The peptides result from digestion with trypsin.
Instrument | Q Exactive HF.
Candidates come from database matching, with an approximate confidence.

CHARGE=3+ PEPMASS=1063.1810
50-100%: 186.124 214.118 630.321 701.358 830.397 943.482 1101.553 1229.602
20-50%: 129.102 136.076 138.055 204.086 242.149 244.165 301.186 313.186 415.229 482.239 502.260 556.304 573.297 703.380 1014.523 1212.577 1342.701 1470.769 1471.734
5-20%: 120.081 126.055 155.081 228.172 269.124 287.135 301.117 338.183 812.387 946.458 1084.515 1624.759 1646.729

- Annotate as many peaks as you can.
  imm F 120.081; y1-H2O+ 129.102; internal-GP 155.081; a2+ 186.124; b2+ 214.118; internal-VK 228.172; internal-IQ 242.149; y2+ 244.165; internal-NGP 269.124; internal-TGQ 287.135; y3+ 301.186; b3+ 313.186; y4+ 415.229; y5+ 502.260; b5+ 556.304; y6+ 573.297; y7+ 630.321; y8+ 701.358; b6+ 703.380; y9-H2O+ 812.387; y9+ 830.397; y10+ 943.482; b9+ 946.458; y11+ 1014.523; y12-NH3+ 1084.515; y12+ 1101.553; y13-NH3+ 1212.577; y13+ 1229.602; y14+ 1342.701; y16+ 1470.769; b16+ 1646.729

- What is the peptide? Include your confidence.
  NVVKDFGADNTGQNDAAGAIQSAIEAGASNGPK
Match probability: 99%

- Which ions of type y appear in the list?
  y2, y3, y4, y5, y6, y7, y8, y9, y10, y11, y12, y13, y14 and y16.